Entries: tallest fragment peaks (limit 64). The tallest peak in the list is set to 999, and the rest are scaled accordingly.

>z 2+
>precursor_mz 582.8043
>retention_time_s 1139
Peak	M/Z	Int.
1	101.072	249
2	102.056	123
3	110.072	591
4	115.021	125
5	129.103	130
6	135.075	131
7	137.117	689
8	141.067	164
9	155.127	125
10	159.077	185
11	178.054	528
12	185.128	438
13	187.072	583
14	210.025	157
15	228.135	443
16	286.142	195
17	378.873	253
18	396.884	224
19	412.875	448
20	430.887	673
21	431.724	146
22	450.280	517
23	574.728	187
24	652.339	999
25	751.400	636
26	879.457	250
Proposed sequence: GEVQVSDK(+8.01)ER(+10.01)
Confidence: very strong
Modifications: a heavy SILAC label on K8 and a heavy SILAC label on R10
Calculated mass: 1163.5901 Da
Bonds covered: 6 of 9
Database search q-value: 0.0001
Protein match: Ribosome maturation protein SBDS (SBDS, Q9Y3A5)
Neutral mass: 1163.594 Da
Explained peaks:
101.07	immonium Q
102.06	immonium E
159.08	a2
185.13	y1
187.07	b2
228.14	VQ internal
286.14	b3
431.72	y7-NH3(2+)
450.28	y3
652.34	y5
751.40	y6
879.46	y7

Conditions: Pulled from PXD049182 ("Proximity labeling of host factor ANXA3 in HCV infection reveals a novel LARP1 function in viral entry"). Conditions of this sample: organism: Homo sapiens; hepatitis C virus; strain: Huh7.5; material: cell lysate streptavidin pull-down; extract: biotinylated proteins, streptavidin enrichment, in-gel trypsin digest. Proteins were proteolysed with trypsin. How were the spectra acquired? On Q Exactive, using HCD.